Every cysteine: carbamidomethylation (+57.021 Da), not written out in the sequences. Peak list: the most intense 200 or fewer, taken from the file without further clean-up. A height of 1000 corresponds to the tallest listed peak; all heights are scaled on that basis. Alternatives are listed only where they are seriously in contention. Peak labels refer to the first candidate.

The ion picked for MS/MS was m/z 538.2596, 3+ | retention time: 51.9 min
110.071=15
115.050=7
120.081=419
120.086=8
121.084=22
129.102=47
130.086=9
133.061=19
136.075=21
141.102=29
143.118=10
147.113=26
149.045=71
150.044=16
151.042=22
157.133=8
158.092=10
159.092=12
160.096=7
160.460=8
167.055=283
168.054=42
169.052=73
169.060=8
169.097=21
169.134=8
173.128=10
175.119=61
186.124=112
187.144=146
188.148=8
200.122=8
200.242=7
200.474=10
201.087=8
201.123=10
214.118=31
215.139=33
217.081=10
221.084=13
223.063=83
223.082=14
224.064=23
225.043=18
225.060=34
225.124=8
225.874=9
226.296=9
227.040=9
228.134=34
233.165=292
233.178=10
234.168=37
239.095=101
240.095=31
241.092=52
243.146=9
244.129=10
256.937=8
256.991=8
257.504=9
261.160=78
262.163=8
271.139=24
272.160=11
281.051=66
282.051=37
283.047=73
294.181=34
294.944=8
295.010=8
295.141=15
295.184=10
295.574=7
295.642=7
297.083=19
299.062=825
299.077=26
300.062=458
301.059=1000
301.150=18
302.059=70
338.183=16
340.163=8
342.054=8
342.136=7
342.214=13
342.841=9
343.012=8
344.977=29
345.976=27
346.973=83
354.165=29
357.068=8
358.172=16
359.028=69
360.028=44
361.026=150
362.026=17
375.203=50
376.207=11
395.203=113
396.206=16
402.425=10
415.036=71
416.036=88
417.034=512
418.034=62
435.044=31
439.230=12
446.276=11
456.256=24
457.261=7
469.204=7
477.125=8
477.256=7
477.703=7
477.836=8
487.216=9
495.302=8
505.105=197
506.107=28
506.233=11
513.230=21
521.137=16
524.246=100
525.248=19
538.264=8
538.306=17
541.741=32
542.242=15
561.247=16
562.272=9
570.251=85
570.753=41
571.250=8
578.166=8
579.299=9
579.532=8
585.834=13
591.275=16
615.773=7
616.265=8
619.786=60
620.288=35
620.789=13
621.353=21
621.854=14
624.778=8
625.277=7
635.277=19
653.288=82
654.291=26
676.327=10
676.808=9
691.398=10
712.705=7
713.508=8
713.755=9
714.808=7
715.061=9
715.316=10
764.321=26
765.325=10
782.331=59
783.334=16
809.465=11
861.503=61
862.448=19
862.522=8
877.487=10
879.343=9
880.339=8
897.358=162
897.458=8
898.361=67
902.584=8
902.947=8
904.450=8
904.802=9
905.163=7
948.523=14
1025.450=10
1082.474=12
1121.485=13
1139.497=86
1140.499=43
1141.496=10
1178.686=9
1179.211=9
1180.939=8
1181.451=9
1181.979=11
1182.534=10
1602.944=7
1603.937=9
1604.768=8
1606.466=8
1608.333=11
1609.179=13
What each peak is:
ion	m/z
imm. F	120.081
a2	233.165
y7	897.358
y3	395.203
y4	524.246
y8	1139.497
y8 2+	570.251
y5	653.288
b2	261.160
y7 isotope	898.361
y1	175.119
y9 2+	619.786
y6	782.331
b3	375.203
y8 isotope	1140.499
y8 2+ isotope	570.753
a2 isotope	234.168
y9 2+ isotope	620.288
y5 isotope	654.291
y6-H2O	764.321
b4-H2O	456.256
imm. F isotope	121.084
imm. Y	136.075
y4 isotope	525.248
y5-H2O	635.277
y6 isotope	783.334
y3 isotope	396.206
b3-NH3	358.172
y8-H2O 2+	561.247
y2	338.183
y8-H2O	1121.485
y9 2+ 2nd isotope	620.789
y4-H2O	506.233
b3 isotope	376.207
y8 2nd isotope	1141.496
y1-NH3	158.092
y6-H2O isotope	765.325
internal K[GG]DE	487.216
y10 2+	676.808
b2-H2O	243.146
y7-H2O	879.343
b2 isotope	262.163
y8 2+ 2nd isotope	571.250
b4-H2O isotope	457.261
internal K[GG]DE-H2O	469.204
Suggested sequence: FLNVK[GG]DEEEGYR [0.99]
Formula: C70H105N19O25; Calculated mass: 1611.7529 Da; Mass error: +2.5 ppm; Explained intensity: 26%; Bond coverage: 10 of 11; Protein match: Predicted membrane protein (A0A0F7SKZ7); Position in protein: 1115-1126; Species: Phaffia rhodozyma; Neutral mass: 1611.757 Da; Order taken from the database: F1-L2

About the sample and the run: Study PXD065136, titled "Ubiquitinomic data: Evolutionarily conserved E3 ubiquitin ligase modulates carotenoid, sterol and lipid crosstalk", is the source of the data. The origin of the sample is Phaffia rhodozyma. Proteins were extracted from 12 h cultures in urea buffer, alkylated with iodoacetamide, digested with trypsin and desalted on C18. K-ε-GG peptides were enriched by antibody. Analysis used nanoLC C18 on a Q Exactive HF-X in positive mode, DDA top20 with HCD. Experimental condition: strain: CBS 6938; genotype: wild type; material: cells; time: 12 h culture; extract: K-ε-GG ubiquitin remnant peptide enrichment. The peptides come from proteins digested with trypsin. Spectra from Q Exactive HF-X, fragmentation method HCD.